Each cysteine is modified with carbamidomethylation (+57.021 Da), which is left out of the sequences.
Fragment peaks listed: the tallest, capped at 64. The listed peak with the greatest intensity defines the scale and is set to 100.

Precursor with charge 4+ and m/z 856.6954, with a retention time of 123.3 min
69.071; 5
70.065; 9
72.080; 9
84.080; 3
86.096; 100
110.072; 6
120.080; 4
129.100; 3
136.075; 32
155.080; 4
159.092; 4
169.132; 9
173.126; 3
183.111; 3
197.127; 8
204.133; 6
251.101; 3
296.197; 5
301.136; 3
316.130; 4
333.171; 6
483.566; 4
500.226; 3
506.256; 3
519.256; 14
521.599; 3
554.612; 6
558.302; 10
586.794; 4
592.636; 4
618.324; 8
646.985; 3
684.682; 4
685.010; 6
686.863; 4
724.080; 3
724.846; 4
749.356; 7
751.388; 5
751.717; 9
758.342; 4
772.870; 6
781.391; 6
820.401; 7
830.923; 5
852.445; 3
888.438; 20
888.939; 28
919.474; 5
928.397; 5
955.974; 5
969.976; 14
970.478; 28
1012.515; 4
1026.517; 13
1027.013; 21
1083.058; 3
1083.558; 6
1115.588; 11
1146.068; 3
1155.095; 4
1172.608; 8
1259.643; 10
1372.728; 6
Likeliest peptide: HYADLSAKPFFNGLVDYIISGPVVAMVWEGK (prob. 0.99)
Molecular formula: C162H239N37O43S; Precursor error: +4.4 ppm; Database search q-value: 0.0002; Protein match: Nucleoside diphosphate kinase (L484_001634, W9SL33); Precursor neutral mass: 3422.752 Da; Residues whose order the peaks leave open: H1-A7, K8-G13, P22-V23, G30-K31
Identified fragments:
- 204.133: y2
- 333.171: y3
- 519.256: y4
- 618.324: y5
- 749.356: y6
- 820.401: y7
- 919.474: y8
- 1115.588: y10
- 558.302: y10++
- 1172.608: y11
- 1259.643: y12
- 1372.728: y13
- 686.863: y13++
- 758.342: b7
- 724.846: b13++
- 483.566: b13+++
- 781.391: b14++
- 830.923: b15++
- 888.438: b16++
- 592.636: b16+++
- 969.976: b17++
- 646.985: b17+++
- 1026.517: b18++
- 684.682: b18+++
- 1083.058: b19++
- 751.388: b20+++
- 1155.095: b21++
- 772.870: b14-NH3++
- 1146.068: b21-H2O++
- 852.445: precursor-NH3++++
- 155.080: int(GP)
- 169.132: int(PV-CO)
- 197.127: int(PV)
- 296.197: int(PVV)
- 316.130: int(WE)
- 70.065: imm P
- 72.080: imm V
- 84.080: imm K-NH3
- 86.096: imm L/I
- 110.072: imm H
- 120.080: imm F
- 136.075: imm Y
- 159.092: imm W
- 751.717: b20+++ iso1
- 888.939: b16++ iso1
- 970.478: b17++ iso1
- 1027.013: b18++ iso1
- 1083.558: b19++ iso1

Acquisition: The biological source of the sample is Morus alba. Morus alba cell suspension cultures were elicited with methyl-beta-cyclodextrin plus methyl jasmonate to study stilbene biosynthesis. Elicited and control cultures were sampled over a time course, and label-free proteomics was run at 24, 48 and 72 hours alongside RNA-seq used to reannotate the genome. Experimental condition: material: suspension culture cells; extract: total protein, phenol extraction, tryptic digest. Digestion protease: trypsin. Peptides were fragmented with CID and the spectra were recorded on 6550 iFunnel Q-TOF LC/MS.